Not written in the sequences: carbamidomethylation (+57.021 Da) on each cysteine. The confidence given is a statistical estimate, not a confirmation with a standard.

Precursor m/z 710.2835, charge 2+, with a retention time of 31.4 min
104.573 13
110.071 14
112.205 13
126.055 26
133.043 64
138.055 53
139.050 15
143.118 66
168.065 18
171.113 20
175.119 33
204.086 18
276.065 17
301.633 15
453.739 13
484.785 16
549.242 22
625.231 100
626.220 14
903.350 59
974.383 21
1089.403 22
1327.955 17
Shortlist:
  GICDAGHCVCDR | 99%
Elemental formula: C53H86N20O20S3; Calculated mass: 1418.5489 Da; Cleavages seen: 6 of 11; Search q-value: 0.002; Observed mass: 1418.552 Da; Residues the ladder does not order: G1-I2, G6-C8, V9-D11
Assigned peaks: [(625.231, "y10++"), (143.118, "a2+"), (133.043, "immonium C(cam)"), (903.350, "y7+"), (175.119, "y1+"), (1089.403, "y9+"), (549.242, "y4+"), (974.383, "y8+"), (171.113, "b2+"), (276.065, "internal CD"), (110.071, "immonium H")]

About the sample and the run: Species: Macaca mulatta. Conditions of this sample: material: cerebrospinal fluid. Protease for the digest: trypsin. These are HCD spectra acquired on Q Exactive.